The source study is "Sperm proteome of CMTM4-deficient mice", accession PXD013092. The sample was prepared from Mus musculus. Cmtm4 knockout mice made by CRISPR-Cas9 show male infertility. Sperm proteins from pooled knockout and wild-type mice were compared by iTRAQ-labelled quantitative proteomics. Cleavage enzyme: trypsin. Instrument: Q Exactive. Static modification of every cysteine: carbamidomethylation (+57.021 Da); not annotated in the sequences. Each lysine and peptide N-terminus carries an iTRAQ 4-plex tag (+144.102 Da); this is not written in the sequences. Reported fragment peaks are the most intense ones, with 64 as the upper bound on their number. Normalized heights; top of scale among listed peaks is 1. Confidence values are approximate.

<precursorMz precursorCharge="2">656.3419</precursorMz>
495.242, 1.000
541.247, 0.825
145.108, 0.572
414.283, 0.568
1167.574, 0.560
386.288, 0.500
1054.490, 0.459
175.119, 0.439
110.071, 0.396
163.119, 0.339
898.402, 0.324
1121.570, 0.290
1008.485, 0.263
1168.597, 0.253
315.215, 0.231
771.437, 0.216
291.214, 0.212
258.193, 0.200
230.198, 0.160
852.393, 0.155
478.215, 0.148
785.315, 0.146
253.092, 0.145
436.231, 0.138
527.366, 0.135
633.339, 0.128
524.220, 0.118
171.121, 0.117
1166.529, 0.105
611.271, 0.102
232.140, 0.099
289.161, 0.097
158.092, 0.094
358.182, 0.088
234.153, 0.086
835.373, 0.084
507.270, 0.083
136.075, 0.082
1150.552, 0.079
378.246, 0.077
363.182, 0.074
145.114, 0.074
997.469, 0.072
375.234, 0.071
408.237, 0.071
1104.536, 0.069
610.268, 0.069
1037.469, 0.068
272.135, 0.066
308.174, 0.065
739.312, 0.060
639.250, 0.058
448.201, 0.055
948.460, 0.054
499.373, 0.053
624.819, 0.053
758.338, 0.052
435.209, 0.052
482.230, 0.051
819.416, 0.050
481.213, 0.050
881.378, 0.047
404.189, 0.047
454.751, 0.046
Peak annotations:
| m/z | ion |
|---|---|
| 110.07 | Imm-H |
| 145.11 | intact tag |
| 158.09 | y1-NH3 |
| 175.12 | y1 |
| 230.20 | a1 |
| 253.09 | internal DH |
| 258.19 | b1 |
| 272.14 | y2-NH3 |
| 289.16 | y2 |
| 315.22 | b2 |
| 386.29 | a3 |
| 404.19 | y3 |
| 414.28 | b3 |
| 454.75 | b7++ |
| 499.37 | a4 |
| 524.22 | y4-NH3 |
| 527.37 | b4 |
| 541.25 | y4 |
| 639.25 | y5-NH3 |
| 771.44 | b6 |
| 785.32 | y6 |
| 881.38 | y7-NH3 |
| 898.40 | y7 |
| 997.47 | y8 |
| 1037.47 | y9-NH3 |
| 1054.49 | y9 |
Best match: LGVIEDHS(fo)NR
Certainty: 0.90
Modifications: formylation on S8
Calculated mass: 1310.6701 Da
Intensity explained: 53%
Protein: Endoplasmin (Hsp90b1, P08113)
Precursor neutral mass: 1310.669 Da
Residues the ladder does not order: E5-D6